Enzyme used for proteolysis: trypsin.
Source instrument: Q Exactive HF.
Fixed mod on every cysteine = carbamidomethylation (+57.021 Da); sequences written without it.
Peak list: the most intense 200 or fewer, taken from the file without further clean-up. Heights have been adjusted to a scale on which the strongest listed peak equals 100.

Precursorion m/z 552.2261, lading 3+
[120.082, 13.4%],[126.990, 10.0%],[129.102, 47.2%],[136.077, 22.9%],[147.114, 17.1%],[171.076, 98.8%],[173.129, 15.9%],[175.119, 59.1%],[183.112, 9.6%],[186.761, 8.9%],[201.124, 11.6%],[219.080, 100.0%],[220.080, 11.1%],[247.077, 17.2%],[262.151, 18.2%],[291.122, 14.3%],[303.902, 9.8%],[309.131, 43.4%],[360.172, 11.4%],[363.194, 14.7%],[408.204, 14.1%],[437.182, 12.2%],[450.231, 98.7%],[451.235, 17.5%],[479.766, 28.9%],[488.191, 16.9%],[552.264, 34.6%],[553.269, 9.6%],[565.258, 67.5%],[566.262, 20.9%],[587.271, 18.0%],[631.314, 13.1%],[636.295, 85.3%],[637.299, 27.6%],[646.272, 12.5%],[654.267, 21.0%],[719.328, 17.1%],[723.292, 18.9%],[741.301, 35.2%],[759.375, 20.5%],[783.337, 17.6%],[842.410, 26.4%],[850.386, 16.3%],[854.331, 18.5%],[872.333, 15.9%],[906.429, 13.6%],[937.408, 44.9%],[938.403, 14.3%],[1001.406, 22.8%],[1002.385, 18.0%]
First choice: DMGNHVSMM(ox)ADSTSR - very high, 99%
Calculated mass: 1653.6545 Da; Backbone bonds with an ion: 10 of 14; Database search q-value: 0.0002; Precursor neutral mass: 1653.656 Da
Fragment annotation: 175.119 -> y1, 262.151 -> y2, 363.194 -> y3, 450.231 -> y4, 565.258 -> y5, 636.295 -> y6, 783.337 -> y7, 1001.406 -> y9, 247.077 -> b2, 654.267 -> b6, 741.301 -> b7, 872.333 -> b8, 719.328 -> y7-CH4SO, 937.408 -> y9-CH4SO, 723.292 -> b7-H2O, 854.331 -> b8-H2O, 219.080 -> a2, 309.131 -> internal GNH, 451.235 -> y4 isotope, 566.262 -> y5 isotope, 637.299 -> y6 isotope, 938.403 -> y9-CH4SO isotope